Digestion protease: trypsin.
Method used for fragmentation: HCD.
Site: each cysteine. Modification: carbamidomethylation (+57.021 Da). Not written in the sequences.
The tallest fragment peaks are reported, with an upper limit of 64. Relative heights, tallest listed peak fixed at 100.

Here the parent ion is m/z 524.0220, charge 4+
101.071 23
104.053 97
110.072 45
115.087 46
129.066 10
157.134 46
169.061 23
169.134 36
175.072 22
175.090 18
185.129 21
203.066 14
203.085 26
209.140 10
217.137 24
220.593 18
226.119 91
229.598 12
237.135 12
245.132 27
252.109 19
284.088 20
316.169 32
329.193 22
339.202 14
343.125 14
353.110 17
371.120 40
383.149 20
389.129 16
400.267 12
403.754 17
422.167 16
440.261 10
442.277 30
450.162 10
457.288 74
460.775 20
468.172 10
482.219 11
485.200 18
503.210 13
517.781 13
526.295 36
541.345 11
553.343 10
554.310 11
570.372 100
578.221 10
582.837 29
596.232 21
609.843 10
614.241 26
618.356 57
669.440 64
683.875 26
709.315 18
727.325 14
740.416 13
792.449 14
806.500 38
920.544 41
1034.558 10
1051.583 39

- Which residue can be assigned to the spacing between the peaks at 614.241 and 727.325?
  Observed difference: 113.084. Matching residue: leucine or isoleucine (L/I). Residue mass: 113.084.

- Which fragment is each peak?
  400.267 -> y3 +PRK; 457.288 -> y4 +G; 570.372 -> y5 +L; 669.440 -> y6 +V; 806.500 -> y7 +H; 403.754 -> y7++; 920.544 -> y8 +N; 460.775 -> y8++; 1051.583 -> y9 +M; 526.295 -> y9++; 582.837 -> y10++ +I; 618.356 -> y11++ +A; 683.875 -> y12++ +M; 740.416 -> y13++ +L; 389.129 -> b4; 614.241 -> b6 +PQ; 727.325 -> b7 +L; 440.261 -> y4-NH3; 553.343 -> y5-NH3; 1034.558 -> y9-NH3; 517.781 -> y9-NH3++; 609.843 -> y11-NH3++; 169.061 -> b2-H2O; 284.088 -> b3-H2O; 371.120 -> b4-H2O; 468.172 -> b5-H2O; 596.232 -> b6-H2O; 709.315 -> b7-H2O; 157.134 -> internal AI-CO; 175.072 -> internal DS-CO; 175.090 -> internal MA-CO; 185.129 -> internal AI; 203.066 -> internal DS; 203.085 -> internal MA; 209.140 -> internal HV-CO; 217.137 -> internal LM-CO; 226.119 -> internal PQ; 237.135 -> internal HV; 245.132 -> internal LM; 252.109 -> internal NH; 316.169 -> internal LMA; 339.202 -> internal PQL; 383.149 -> internal MNH; 482.219 -> internal MNHV; 101.071 -> Q immonium; 104.053 -> M immonium; 110.072 -> H immonium

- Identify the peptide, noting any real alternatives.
  EGDSPQLMAIMNHVLGPRK (99%)

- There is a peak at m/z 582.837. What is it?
  m/z 582.837 represents y10++, namely the last 10 residues (IMNHVLGPRK), charge 2+.

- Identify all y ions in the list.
  y3, y4, y5, y6, y7, y8, y9, y10, y11, y12 and y13.

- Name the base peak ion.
  m/z 570.372 corresponds to y5, i.e. the last 5 residues (LGPRK), charge 1+.